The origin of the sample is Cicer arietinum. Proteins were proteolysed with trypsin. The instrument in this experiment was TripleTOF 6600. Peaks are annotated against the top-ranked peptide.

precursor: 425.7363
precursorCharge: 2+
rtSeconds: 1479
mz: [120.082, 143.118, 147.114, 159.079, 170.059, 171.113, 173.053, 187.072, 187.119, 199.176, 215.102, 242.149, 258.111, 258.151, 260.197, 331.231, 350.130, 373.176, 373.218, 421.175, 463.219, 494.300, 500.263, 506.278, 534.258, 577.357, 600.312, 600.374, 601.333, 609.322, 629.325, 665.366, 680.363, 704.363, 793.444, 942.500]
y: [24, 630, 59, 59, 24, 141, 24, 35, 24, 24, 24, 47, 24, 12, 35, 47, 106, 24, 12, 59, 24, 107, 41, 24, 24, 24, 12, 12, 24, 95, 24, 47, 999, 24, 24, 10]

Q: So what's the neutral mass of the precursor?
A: 849.458 Da [(m/z − 1.00728) × 2].

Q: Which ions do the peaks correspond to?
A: 147.114 y1+ +K, 260.197 y2+ +I, 331.231 y3+ +A, 494.300 y4+ +Y, 609.322 y5+ +D, 680.363 y6+ +A, 793.444 y7+ +L, 171.113 b2+ +GL, 242.149 b3+ +A, 704.363 b7+, 143.118 a2+, 187.072 internal AD, 421.175 internal ADYA, 463.219 internal LADY

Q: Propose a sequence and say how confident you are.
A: GLADYAIK (confidence 0.99)

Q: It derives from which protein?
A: Selenoprotein O (LOC101496865, A0A1S2Y0I6), residues 307 to 314.

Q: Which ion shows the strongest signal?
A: The ion y6+ accounts for m/z 680.363: the last 6 residues (ADYAIK), charge 1+.

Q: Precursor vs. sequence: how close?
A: The mass error is -1.8 ppm, as the calculated m/z is 425.7371.